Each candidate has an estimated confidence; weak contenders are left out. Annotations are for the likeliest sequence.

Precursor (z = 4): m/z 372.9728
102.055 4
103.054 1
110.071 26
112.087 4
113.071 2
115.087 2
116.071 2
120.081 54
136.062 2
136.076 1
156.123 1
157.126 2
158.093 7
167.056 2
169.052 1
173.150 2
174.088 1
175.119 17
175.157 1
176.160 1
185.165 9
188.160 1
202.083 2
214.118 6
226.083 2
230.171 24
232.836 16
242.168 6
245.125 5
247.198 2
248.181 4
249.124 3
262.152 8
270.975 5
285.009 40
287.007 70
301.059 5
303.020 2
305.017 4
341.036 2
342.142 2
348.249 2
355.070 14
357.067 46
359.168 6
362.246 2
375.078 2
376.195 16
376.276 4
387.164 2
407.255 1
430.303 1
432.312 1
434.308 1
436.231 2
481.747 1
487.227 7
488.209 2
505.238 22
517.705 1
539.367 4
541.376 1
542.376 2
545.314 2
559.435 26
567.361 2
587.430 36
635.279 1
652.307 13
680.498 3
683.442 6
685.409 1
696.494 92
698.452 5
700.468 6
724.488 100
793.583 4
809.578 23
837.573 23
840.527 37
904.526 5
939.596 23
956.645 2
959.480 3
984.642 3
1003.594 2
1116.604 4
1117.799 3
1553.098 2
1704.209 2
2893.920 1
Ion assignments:
175.119 → y1 +R
262.152 → y2 +S
376.195 → y3 +N
505.238 → y4 +E
652.307 → y5 +F
587.430 → b1 +(tmt)-K(tmt)
724.488 → b2 +H
242.168 → b2^3+
837.573 → b3 +L
984.642 → b4 +F
158.093 → y1-NH3
245.125 → y2-NH3
359.168 → y3-NH3
487.227 → y4-H2O
488.209 → y4-NH3
635.279 → y5-NH3
559.435 → a1
696.494 → a2
809.578 → a3
956.645 → a4
174.088 → internal-NS-CO
202.083 → internal-NS
102.055 → imm. E
110.071 → imm. H
112.087 → imm. R-NH3
120.081 → imm. F
230.171 → tag ion
Interpretation: (tmt)-K(tmt)HLFENSR (prob. 0.99)
Chemical formula: C61[13C]8H111N17[15N]2O17 | Monoisotopic mass: 1487.8614 Da | Mass error: +0.4 ppm | Explained intensity: 57% | Protein: Outer mitochondrial transmembrane helix translocase (ATAD1, Q8NBU5) | Position in protein: 114-121 | Neutral mass: 1487.862 Da | Order taken from the database: none

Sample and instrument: Sample: Homo sapiens. Proteins were subjected to digestion with trypsin. The experiment used Q Exactive HF-X as its mass spectrometer. The peak lists were processed by MaxQuant, which moves fragments of known charge to their 1+ m/z.